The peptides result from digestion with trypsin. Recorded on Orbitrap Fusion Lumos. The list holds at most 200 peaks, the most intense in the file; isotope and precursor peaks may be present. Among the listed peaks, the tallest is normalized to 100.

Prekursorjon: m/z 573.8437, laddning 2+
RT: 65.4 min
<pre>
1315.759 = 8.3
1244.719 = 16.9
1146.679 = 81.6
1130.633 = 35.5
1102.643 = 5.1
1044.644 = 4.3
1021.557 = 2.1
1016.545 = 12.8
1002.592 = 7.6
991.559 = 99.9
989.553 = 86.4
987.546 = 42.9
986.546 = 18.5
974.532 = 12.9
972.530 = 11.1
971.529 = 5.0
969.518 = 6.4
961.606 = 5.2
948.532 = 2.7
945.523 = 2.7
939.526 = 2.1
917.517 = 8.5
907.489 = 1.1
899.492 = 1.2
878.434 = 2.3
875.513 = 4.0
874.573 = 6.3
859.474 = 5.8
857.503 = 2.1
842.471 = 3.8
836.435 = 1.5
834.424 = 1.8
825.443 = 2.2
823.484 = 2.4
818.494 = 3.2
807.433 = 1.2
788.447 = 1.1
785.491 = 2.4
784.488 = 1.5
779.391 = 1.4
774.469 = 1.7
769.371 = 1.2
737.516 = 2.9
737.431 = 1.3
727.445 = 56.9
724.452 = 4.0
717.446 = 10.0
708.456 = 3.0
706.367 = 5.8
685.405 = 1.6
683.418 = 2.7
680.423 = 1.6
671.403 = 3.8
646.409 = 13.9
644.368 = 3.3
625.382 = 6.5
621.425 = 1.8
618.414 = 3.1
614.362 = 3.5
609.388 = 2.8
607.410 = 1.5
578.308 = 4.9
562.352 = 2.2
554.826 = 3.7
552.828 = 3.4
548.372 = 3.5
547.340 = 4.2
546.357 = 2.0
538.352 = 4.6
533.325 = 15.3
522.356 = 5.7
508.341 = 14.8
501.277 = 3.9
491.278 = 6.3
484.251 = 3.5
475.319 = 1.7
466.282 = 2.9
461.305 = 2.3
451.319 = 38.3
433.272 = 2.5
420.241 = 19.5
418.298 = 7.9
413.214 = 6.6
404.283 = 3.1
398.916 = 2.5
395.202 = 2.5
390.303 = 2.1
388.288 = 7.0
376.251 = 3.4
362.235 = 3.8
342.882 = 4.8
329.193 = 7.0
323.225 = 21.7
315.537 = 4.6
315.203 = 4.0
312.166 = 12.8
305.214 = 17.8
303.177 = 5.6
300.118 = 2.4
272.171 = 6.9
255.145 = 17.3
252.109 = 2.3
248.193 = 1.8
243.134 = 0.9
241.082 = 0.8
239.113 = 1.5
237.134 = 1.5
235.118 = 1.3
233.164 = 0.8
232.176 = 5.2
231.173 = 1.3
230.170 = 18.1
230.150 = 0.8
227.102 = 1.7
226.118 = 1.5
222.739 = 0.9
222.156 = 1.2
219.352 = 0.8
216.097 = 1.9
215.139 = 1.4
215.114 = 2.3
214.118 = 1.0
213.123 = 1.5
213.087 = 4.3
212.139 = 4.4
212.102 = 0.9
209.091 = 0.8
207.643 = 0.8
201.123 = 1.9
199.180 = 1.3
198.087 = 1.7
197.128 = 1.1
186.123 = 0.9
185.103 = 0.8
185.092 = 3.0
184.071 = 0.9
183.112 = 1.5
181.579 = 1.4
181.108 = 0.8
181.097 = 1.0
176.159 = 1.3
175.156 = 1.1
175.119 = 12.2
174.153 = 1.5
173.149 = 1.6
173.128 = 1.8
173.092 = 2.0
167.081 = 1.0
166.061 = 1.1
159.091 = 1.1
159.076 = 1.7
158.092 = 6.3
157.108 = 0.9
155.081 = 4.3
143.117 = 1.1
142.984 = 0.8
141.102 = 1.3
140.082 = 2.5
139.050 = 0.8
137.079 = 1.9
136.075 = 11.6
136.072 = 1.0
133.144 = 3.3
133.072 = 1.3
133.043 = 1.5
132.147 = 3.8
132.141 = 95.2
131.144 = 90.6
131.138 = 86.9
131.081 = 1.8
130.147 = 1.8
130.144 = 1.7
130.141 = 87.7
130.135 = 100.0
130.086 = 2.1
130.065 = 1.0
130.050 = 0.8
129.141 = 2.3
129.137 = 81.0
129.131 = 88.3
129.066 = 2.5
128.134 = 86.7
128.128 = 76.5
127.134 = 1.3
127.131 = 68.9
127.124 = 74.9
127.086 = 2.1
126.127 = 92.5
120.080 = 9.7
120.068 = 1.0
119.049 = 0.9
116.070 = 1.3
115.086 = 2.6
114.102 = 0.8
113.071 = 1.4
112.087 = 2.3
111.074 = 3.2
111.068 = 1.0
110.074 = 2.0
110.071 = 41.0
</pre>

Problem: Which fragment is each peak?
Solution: y1 +R (175.119) | y2 +P (272.171) | y3 +G (329.193) | y5 +AT (501.277) | y6 +L (614.362) | y7 +L (727.445) | b1 +[+304.2071]-D (420.241) | b2 +L (533.325) | b3 +L (646.409) | b4 +A (717.446) | b5 +T (818.494) | b6 +G (875.513) | y1-H2O (157.108) | y1-NH3 (158.092) | y2-NH3 (255.145) | y3-NH3 (312.166) | y4-NH3 (413.214) | y5-NH3 (484.251) | b6-H2O (857.503) | a3 (618.414) | parent (1146.679) | immonium R-NH3 (112.087) | tag ion (305.214) | reporter ion (126.127) | reporter ion (127.124) | reporter ion (127.131) | reporter ion (127.134) | reporter ion (128.128) | reporter ion (128.134) | reporter ion (129.131) | reporter ion (129.137) | reporter ion (129.141) | reporter ion (130.135) | reporter ion (130.141) | reporter ion (130.144) | reporter ion (130.147) | reporter ion (131.138) | reporter ion (131.144) | reporter ion (132.141) | reporter ion (132.147) | reporter ion (133.144)

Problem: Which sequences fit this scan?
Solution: [+304.2071]-DLLATGPR, probability 99%
Likely interfering peptide: [+304.2071]-GESQQVLGYK[+304.2071], charge 3, m/z 573.00; its peaks: y1 (451.319) | b2 (491.278) | b3 (578.308) | y3 (671.403) | b4 (706.367) | y4 (784.488) | b5 (834.424)